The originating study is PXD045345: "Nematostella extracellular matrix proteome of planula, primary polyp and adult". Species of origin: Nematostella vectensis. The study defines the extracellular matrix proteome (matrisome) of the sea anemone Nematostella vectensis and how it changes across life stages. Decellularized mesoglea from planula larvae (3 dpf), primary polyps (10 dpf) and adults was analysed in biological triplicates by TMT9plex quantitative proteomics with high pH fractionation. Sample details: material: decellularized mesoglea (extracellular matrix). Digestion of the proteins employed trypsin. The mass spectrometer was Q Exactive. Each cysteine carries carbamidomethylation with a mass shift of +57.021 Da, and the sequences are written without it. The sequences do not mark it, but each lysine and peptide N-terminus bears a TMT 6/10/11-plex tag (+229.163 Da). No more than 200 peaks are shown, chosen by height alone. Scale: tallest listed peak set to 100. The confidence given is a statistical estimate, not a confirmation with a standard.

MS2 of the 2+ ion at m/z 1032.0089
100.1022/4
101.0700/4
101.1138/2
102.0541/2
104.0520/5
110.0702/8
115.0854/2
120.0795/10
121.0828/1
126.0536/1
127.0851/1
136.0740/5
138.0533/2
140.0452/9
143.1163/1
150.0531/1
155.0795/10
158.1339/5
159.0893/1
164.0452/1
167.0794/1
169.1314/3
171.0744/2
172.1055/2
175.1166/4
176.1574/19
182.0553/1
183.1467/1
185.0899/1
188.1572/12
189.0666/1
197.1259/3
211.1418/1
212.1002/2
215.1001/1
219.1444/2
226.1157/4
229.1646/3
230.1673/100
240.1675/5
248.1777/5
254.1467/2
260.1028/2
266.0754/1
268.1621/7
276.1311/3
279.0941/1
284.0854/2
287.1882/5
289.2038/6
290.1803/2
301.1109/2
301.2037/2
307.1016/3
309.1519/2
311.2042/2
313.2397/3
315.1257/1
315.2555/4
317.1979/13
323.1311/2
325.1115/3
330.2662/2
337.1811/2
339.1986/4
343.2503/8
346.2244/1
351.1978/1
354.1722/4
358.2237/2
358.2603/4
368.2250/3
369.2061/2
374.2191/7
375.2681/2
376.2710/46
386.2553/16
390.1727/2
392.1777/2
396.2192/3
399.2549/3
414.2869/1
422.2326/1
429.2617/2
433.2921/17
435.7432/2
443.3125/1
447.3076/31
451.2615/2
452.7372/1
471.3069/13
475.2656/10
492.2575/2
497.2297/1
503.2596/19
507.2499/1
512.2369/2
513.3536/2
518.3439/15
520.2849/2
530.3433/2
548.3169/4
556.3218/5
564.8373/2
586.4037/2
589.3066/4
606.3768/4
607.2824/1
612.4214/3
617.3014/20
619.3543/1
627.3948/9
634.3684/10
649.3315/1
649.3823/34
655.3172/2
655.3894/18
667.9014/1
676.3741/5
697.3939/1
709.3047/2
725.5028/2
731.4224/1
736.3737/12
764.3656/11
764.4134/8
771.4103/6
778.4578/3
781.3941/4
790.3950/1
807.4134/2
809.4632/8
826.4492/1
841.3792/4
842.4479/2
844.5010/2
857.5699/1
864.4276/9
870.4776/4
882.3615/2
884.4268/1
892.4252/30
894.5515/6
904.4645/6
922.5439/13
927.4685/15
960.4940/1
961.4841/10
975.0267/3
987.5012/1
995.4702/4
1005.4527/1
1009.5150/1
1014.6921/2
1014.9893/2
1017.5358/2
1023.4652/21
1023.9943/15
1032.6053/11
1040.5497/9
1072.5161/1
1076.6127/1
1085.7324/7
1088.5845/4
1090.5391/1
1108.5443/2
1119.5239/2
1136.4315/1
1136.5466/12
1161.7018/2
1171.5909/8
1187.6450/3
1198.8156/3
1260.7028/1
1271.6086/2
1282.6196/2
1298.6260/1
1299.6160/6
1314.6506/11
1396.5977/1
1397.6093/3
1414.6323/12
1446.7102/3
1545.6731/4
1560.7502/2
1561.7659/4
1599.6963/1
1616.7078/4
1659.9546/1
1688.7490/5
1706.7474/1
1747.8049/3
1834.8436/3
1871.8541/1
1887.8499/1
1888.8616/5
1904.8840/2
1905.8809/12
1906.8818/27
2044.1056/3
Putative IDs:
* SGENFQMLYDMAAK, very likely, 90%
Modifications: only the fixed ones | Error: -11.5 ppm | Backbone bonds with an ion: 13 of 13 | Protein: Electron transfer flavoprotein subunit alpha (NEMVEDRAFT_v1g181047, A7RR94) | Residues: 235-248 | Taxon: Nematostella vectensis | Precursor neutral mass: 2062.003 Da | Residues whose order the peaks leave open: none
Peak assignments:
ion	m/z
whole tag	230.1673
y1	376.2710
y4	649.3823
y2	447.3076
b6	892.4252
b7	1023.4652
b4	617.3014
b3	503.2596
y3	518.3439
y6	927.4685
b1	317.1979
b10	1414.6323
a5	736.3737
b8	1136.5466
b5	764.3656
imm. F	120.0795
a3	475.2656
y7	1040.5497
a6	864.4276
y5	764.4134
y8	1171.5909
b2	374.2191
a1	289.2038
b9	1299.6160
imm. M	104.0520
imm. Y	136.0740
b11	1545.6731
a4	589.3066
imm. Q	101.0700
y1-H2O	358.2603
b12	1616.7078
a7	995.4702
b10-NH3	1397.6093
y10	1446.7102
y9-NH3	1282.6196
int LYD	392.1777
a9	1271.6086
b8-NH3	1119.5239
int GEN	301.1109
y11	1560.7502
int NFQ	390.1727
imm. E	102.0541
b12-NH3	1599.6963
imm. F isotope	121.0828
b7-H2O	1005.4527
a2	346.2244